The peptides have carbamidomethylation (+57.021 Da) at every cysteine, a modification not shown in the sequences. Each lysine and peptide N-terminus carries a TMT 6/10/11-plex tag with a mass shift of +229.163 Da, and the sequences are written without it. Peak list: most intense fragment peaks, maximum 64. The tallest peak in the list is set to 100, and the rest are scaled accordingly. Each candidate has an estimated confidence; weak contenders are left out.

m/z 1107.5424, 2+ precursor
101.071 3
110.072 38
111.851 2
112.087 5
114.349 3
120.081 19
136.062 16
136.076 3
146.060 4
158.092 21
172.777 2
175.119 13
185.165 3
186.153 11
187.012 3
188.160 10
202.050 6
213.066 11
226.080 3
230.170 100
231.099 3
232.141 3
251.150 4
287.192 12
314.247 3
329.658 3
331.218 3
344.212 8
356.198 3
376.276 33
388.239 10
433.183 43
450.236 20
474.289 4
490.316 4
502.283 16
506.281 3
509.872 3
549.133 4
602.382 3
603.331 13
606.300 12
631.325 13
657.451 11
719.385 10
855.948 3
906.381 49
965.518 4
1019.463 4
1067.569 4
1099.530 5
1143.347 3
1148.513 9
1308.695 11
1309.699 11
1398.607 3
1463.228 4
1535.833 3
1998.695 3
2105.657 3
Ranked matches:
1. GTNECDIETFVLGVW(diox)GR [90%]
Modifications: dioxidation on W15; Chemical formula: C93[13C]4H149N24[15N]O32S; Precursor error: +3.5 ppm; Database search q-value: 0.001; Source protein: Tubulointerstitial nephritis antigen-like (Tinagl1, Q99JR5)
Marked peaks:
101.071 3 unknown
110.072 38 unknown
111.851 2 unknown
112.087 5 Imm-R-NH3
114.349 3 unknown
120.081 19 Imm-F
136.062 16 unknown
136.076 3 unknown
146.060 4 unknown
158.092 21 y1-NH3
172.777 2 unknown
175.119 13 y1
185.165 3 unknown
186.153 11 unknown
187.012 3 unknown
188.160 10 unknown
202.050 6 unknown
213.066 11 unknown
226.080 3 unknown
230.170 100 whole tag
231.099 3 unknown
232.141 3 y2
251.150 4 unknown
287.192 12 b1
314.247 3 unknown
329.658 3 unknown
331.218 3 unknown
344.212 8 unknown
356.198 3 unknown
376.276 33 unknown
388.239 10 b2
433.183 43 y3-NH3
450.236 20 unknown
474.289 4 a3
490.316 4 unknown
502.283 16 b3
506.281 3 unknown
509.872 3 unknown
549.133 4 unknown
602.382 3 unknown
603.331 13 a4
606.300 12 y5
631.325 13 b4
657.451 11 unknown
719.385 10 y6
855.948 3 unknown
906.381 49 b6
965.518 4 y8
1019.463 4 b7
1067.569 4 unknown
1099.530 5 unknown
1143.347 3 unknown
1148.513 9 b8
1308.695 11 y11
1309.699 11 y11 iso1
1398.607 3 unknown
1463.228 4 unknown
1535.833 3 unknown
1998.695 3 unknown
2105.657 3 unknown

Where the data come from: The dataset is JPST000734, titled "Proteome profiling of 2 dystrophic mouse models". Sample: Mus musculus. Sample conditions: strain: C57BL/6 background; material: tibialis anterior muscle; health: mixed: healthy and Duchenne muscular dystrophy models; time: 80 weeks of age; multiplexed genotypes: wild type, mdx, mdx52 (3 mice each); fraction: IEF fraction 25. Proteolytic enzyme: trypsin. Fragmentation by HCD; spectra measured on Q Exactive.